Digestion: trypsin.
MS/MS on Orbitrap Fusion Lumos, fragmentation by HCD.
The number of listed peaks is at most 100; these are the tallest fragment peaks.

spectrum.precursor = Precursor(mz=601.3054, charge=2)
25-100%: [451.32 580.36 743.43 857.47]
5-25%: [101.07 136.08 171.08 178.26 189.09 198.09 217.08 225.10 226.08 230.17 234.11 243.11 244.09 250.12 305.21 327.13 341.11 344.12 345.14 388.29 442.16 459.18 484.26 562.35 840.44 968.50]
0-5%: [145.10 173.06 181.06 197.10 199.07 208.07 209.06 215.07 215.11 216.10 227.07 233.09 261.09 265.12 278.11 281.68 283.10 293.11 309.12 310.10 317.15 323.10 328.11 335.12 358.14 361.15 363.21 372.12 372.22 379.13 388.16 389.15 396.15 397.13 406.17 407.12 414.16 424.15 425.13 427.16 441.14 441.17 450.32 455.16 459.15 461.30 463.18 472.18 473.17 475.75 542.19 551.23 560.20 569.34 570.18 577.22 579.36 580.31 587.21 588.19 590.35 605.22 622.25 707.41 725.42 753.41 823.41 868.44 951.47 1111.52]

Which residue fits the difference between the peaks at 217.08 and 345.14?
For a gap of 128.06, the match is glutamine (Q), with residue mass 128.06.

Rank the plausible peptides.
- TDQNYEK(+304.21): 0.95

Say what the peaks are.
451.32  y(1)+
580.36  y(2)+
743.43  y(3)+
857.47  y(4)+
562.35  y(2)-H2O+
101.07  imm(Q)
217.08  b(2)+
136.08  imm(Y)
243.11  internal-QN
305.21  tag ion
345.14  b(3)+
244.09  internal-DQ
484.26  y(5)-H2O++
189.09  a(2)+
840.44  y(4)-NH3+
459.18  b(4)+
442.16  b(4)-NH3+
327.13  b(3)-H2O+
968.50  y(5)-NH3+
250.12  internal-NY-CO
278.11  internal-NY
622.25  b(5)+
358.14  internal-DQN
293.11  internal-YE
441.17  b(4)-H2O+
199.07  b(2)-H2O+
215.11  internal-QN-CO
406.17  internal-QNY
216.10  internal-DQ-CO
328.11  b(3)-NH3+
605.22  b(5)-NH3+
725.42  y(3)-H2O+
317.15  a(3)+
265.12  internal-YE-CO

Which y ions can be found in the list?
y1, y2, y3 and y4.

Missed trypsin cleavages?
No site was missed.

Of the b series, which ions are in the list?
b2, b3, b4 and b5.

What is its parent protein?
Leucine--tRNA ligase, cytoplasmic (Lars1, Q8BMJ2), residues 810 to 816.